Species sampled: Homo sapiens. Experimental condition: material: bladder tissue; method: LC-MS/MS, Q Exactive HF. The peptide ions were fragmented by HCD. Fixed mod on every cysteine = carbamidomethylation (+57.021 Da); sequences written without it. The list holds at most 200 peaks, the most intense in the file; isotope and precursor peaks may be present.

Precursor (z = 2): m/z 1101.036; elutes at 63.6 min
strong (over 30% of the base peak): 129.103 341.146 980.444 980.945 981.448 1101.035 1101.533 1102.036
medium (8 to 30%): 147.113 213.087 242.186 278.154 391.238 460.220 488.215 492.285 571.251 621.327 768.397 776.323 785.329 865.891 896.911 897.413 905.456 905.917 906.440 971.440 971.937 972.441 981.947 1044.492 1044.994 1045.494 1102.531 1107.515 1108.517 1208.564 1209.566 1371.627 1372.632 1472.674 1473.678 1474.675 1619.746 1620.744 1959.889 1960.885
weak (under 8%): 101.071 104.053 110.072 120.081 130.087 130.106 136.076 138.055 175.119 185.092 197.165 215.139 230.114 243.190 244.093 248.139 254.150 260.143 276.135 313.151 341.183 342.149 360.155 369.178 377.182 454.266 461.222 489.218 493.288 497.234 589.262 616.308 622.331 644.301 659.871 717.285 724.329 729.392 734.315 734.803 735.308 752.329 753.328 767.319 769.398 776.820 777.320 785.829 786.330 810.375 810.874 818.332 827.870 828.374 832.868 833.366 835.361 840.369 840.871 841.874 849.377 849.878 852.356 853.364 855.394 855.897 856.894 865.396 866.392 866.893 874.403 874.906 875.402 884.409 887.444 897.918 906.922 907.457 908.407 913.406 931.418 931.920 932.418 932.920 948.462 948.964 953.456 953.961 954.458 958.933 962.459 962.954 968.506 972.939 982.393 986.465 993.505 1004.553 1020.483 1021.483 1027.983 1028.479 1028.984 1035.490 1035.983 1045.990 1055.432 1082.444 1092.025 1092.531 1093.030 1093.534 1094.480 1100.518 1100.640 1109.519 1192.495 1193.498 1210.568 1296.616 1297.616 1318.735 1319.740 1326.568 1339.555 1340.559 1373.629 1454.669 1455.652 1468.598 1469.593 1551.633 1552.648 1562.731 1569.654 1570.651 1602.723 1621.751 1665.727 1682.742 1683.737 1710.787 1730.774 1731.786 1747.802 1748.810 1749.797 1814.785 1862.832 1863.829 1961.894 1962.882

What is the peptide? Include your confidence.
IKPDQFTYTSDHFETIMK 99%

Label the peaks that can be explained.
- y1+, 147.113
- y2+, 278.154
- y3+, 391.238
- y4+, 492.285
- y5+, 621.327
- y6+, 768.397
- y7+, 905.456
- y8+, 1020.483
- y9+, 1107.515
- y10+, 1208.564
- y11+, 1371.627
- y12+, 1472.674
- y13+, 1619.746
- y13++, 810.375
- y14+, 1747.802
- y14++, 874.403
- y15+, 1862.832
- y15++, 931.920
- y16+, 1959.889
- y16++, 980.444
- y17++, 1044.492
- b2+, 242.186
- b4+, 454.266
- b6+, 729.392
- b8+, 993.505
- b11+, 1296.616
- b14++, 855.394
- b15++, 905.917
- b16++, 962.459
- b17++, 1027.983
- y1-H2O+, 129.103
- y1-NH3+, 130.087
- y2-H2O+, 260.143
- y7-H2O+, 887.444
- y12-H2O+, 1454.669
- y12-NH3+, 1455.652
- y13-NH3+, 1602.723
- y14-NH3+, 1730.774
- y14-H2O++, 865.396
- y14-NH3++, 865.891
- y16-H2O++, 971.440
- y17-H2O++, 1035.490
- y17-NH3++, 1035.983
- b13-H2O+, 1562.731
- b15-H2O++, 896.911
- b16-H2O++, 953.456
- parent-H2O++, 1092.025
- parent++, 1101.035
- int(PD-CO), 185.092
- int(PD), 213.087
- int(TI), 215.139
- int(DQ), 244.093
- int(QF-CO), 248.139
- int(QF), 276.135
- int(PDQ), 341.146
- int(KPD), 341.183
- int(QFT), 377.182
- int(PDQF), 488.215
- int(PDQFT), 589.262
- int(PDQFTY), 752.329
- imm(Q), 101.071
- imm(M), 104.053
- imm(H), 110.072
- imm(F), 120.081
- imm(Y), 136.076
- y1-H2O+ isotope, 130.106
- b2+ isotope, 243.190
- int(PDQ) isotope, 342.149
- int(PDQF) isotope, 489.218
- y4+ isotope, 493.288
- y5+ isotope, 622.331
- int(PDQFTY) isotope, 753.328
- y6+ isotope, 769.398
- y13++ isotope, 810.874
- b14++ isotope, 855.897
- y14-NH3++ isotope, 866.392
- y14-NH3++ 2nd isotope, 866.893
- y14++ isotope, 874.906
- y14++ 2nd isotope, 875.402
- b15-H2O++ isotope, 897.413
- b15-H2O++ 2nd isotope, 897.918
- y15++ isotope, 932.418
- y15++ 2nd isotope, 932.920
- b16-H2O++ isotope, 953.961
- b16-H2O++ 2nd isotope, 954.458
- b16++ isotope, 962.954
- y16-H2O++ isotope, 971.937
- y16-H2O++ 2nd isotope, 972.441
- y16-H2O++ 3rd isotope, 972.939
- y16++ isotope, 980.945
- y16++ 2nd isotope, 981.448
- y16++ 3rd isotope, 981.947
- y8+ isotope, 1021.483
- b17++ isotope, 1028.479
- b17++ 2nd isotope, 1028.984
- y17++ isotope, 1044.994
- y17++ 2nd isotope, 1045.494
- y17++ 3rd isotope, 1045.990
- parent-H2O++ isotope, 1092.531
- parent-H2O++ 2nd isotope, 1093.030
- parent-H2O++ 3rd isotope, 1093.534
- parent++ isotope, 1101.533
- parent++ 2nd isotope, 1102.036
- parent++ 3rd isotope, 1102.531
- y9+ isotope, 1108.517
- y9+ 2nd isotope, 1109.519
- y10+ isotope, 1209.566
- y10+ 2nd isotope, 1210.568
- b11+ isotope, 1297.616
- y11+ isotope, 1372.632
- y11+ 2nd isotope, 1373.629
- y12+ isotope, 1473.678
- y12+ 2nd isotope, 1474.675
- y13+ isotope, 1620.744
- y13+ 2nd isotope, 1621.751
- y14-NH3+ isotope, 1731.786
- y14+ isotope, 1748.810
- y15+ isotope, 1863.829
- y16+ isotope, 1960.885
- y16+ 2nd isotope, 1961.894
- y16+ 3rd isotope, 1962.882